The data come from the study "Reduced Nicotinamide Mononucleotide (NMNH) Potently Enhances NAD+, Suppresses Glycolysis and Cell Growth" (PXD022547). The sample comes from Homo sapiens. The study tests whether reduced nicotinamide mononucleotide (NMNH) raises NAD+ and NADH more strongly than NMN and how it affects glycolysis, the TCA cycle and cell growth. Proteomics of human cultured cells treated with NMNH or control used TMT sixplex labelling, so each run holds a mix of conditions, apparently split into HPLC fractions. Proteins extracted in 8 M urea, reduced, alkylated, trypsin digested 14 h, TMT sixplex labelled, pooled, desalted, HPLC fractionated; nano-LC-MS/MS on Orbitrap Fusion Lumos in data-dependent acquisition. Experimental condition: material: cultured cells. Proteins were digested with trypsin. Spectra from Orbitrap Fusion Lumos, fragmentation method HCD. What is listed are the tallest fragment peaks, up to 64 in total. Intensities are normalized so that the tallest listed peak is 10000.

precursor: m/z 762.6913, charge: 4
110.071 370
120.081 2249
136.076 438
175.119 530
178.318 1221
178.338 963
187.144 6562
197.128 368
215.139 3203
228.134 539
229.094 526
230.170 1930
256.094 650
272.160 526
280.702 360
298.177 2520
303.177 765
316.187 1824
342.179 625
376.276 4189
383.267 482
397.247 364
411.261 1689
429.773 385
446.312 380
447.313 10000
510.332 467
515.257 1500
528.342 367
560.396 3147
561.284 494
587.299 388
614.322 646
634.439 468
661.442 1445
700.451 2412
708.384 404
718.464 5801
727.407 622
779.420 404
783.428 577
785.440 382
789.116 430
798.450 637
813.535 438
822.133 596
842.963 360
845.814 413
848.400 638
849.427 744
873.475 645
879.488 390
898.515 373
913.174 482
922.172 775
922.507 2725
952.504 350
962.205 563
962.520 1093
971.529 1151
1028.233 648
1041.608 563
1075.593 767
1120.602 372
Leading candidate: TLTIVDTGIGM[Oxidation]TK[TMT6plex]ADLINNLGTIAK[TMT6plex]
How sure: 45%
Other contenders: TLTLVDTGIGM[Oxidation]TK[TMT6plex]ADLINNLGTIAK[TMT6plex] [45%]
Leucine and isoleucine cannot be told apart here.
Neutral mass: 3046.736 Da
Interpreted peaks, assuming the first:
  447.313 y2
  187.144 a2
  718.464 y5
  376.276 y1
  215.139 b2
  560.396 y3
  298.177 b3-H2O
  700.451 y5-H2O
  230.170 tag ion
  316.187 b3
  411.261 b4-H2O
  661.442 y4
  971.529 b10
  873.475 b15-NH3(2+)
  342.179 internal INN
  783.428 b8-H2O
  228.134 internal IN
  229.094 internal NN
  272.160 internal TGI
  510.332 b5-H2O
  813.535 y6-H2O
  197.128 b2-H2O
  528.342 b5
  280.702 y3(2+)